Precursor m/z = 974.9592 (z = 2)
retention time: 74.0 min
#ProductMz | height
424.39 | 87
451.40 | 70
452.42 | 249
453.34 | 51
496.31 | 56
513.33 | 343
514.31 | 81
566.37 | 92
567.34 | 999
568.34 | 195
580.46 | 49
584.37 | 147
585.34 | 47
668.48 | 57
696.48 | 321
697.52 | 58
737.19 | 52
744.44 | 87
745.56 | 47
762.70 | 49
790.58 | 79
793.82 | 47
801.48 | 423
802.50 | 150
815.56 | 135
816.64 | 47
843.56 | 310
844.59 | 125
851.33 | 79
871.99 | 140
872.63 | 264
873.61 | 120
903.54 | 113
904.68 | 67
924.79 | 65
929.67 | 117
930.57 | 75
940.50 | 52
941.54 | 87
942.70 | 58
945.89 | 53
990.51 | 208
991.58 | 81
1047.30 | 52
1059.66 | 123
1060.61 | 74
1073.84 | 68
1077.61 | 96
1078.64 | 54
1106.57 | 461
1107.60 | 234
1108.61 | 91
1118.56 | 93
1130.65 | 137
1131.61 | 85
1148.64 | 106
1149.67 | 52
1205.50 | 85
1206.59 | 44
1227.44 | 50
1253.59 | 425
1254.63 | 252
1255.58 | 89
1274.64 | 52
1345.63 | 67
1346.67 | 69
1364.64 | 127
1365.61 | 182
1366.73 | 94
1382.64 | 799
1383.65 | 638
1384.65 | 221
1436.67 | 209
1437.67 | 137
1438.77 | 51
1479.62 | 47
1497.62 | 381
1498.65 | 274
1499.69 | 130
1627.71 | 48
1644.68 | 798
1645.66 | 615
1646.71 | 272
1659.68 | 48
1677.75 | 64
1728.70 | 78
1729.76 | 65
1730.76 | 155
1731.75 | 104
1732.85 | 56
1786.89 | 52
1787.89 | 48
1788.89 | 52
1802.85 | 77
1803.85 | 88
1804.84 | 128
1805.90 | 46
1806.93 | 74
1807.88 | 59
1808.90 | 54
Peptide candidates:
1. [iTRAQ8plex]-FDEFFSAGC[Carbamidomethyl]APGSPR	0.99
Modified residues: an iTRAQ 8-plex tag on the N-terminus and carbamidomethylation on C9 | Theoretical neutral mass: 1947.9092 Da | Cleavages seen: 11 of 14 | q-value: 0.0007
Annotated peaks: 424.39 a1, 452.42 b1, 453.34 b1+i, 496.31 y5-NH3, 513.33 y5, 514.31 y5+i, 566.37 y6-H2O, 567.34 b2, 568.34 b2+i, 584.37 y6, 585.34 y6+i, 668.48 a3, 696.48 b3, 697.52 b3+i, 744.44 y7, 745.56 y7+i, 801.48 y8, 802.50 y8+i, 815.56 a4, 843.56 b4, 844.59 b4+i, 941.54 y10-H2O, 942.70 y10-H2O+i, 990.51 b5, 991.58 b5+i, 1059.66 b6-H2O, 1060.61 b6-H2O+i, 1077.61 b6, 1078.64 b6+i, 1106.57 y11, 1107.60 y11+i, 1130.65 b7-H2O, 1131.61 b7-H2O+i, 1148.64 b7, 1149.67 b7+i, 1205.50 b8, 1206.59 b8+i, 1253.59 y12, 1254.63 y12+i, 1364.64 y13-H2O, 1365.61 b9, 1366.73 b9+i, 1382.64 y13, 1383.65 y13+i, 1436.67 b10, 1437.67 b10+i, 1479.62 y14-H2O, 1497.62 y14, 1498.65 y14+i, 1677.75 b13

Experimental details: The sample analysed here came from Rattus rattus. Sample conditions: material: INS-1E insulinoma cells; strain: INS-1E. Protease for the digest: trypsin. The spectra come from LTQ Orbitrap Velos, and fragmentation was by CID. The fragment scans are low resolution (about ±0.5 m/z).